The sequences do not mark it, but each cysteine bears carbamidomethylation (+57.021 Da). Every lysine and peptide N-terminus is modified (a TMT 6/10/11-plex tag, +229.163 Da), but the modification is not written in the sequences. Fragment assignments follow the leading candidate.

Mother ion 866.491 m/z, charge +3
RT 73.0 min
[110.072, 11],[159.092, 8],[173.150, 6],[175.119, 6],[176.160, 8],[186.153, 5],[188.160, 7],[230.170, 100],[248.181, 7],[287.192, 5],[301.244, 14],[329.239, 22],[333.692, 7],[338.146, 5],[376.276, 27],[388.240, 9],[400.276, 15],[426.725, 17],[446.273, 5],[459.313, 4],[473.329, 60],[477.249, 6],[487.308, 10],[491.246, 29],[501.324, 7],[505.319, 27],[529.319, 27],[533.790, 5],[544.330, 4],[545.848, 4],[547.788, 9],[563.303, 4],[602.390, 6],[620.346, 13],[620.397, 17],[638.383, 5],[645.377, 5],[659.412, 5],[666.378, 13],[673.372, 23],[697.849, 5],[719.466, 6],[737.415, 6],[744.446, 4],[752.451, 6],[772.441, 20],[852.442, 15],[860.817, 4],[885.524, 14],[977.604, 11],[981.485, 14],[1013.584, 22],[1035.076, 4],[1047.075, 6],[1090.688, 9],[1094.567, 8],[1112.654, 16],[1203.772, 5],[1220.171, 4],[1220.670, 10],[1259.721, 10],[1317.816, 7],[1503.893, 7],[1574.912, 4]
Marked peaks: 376.276 y1 +K | 505.319 y2 +E | 620.346 y3 +D | 977.604 y4 +K | 1090.688 y5 +L | 545.848 y5^2 | 1203.772 y6 +L | 602.390 y6^2 | 1317.816 y7 +N | 659.412 y7^2 | 1503.893 y8 +W | 752.451 y8^2 | 1035.076 y13^2 | 329.239 b1 +V | 400.276 b2 +A | 529.319 b3 +E | 666.378 b4 +H | 333.692 b4^2 | 737.415 b5 +A | 852.442 b6 +D | 426.725 b6^2 | 981.485 b7 +E | 491.246 b7^2 | 1094.567 b8 +I | 547.788 b8^2 | 697.849 b10^2 +WN | 1047.075 b14^2 | 487.308 y2-H2O | 301.244 a1 | 501.324 a3 | 638.383 a4 | 860.817 parent-NH3^3 | 338.146 internal AEH | 110.072 imm(H) | 159.092 imm(W) | 230.170 intact tag
Shortlist:
#1 VAEHADEIWNLLKDEK | 99%
Mods: only the fixed ones | Calculated monoisotopic mass: 2596.4469 Da | Bond coverage: 15 of 15 | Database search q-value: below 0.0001 | Species: Synechococcus elongatus | Measured neutral mass: 2596.451 Da | Residues the ladder does not order: none
Likely also present: GTVGEVLQVFPK, 2+, precursor 866.52. Ions: 388.240 b2 | 473.329 y2 | 544.330 b4 | 620.397 y3 | 673.372 b5 | 719.466 y4 | 772.441 b6 | 885.524 b7 | 1013.584 b8 | 1112.654 b9 | 1259.721 b10

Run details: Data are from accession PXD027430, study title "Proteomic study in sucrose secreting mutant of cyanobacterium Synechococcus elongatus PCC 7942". Sample organism: Synechococcus elongatus PCC 7942 = FACHB-805. Proteomic analysis of a Synechococcus elongatus PCC 7942 strain engineered for inducible sucrose secretion, to see how sucrose export changes the proteome. Samples were TMT-labelled and pooled, so the single run holds several conditions mixed together. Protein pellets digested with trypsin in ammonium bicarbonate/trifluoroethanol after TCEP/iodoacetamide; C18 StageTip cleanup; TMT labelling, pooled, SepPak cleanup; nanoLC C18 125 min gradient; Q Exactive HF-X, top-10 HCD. Sample conditions: strain: PCC 7942. The proteins had been digested by trypsin.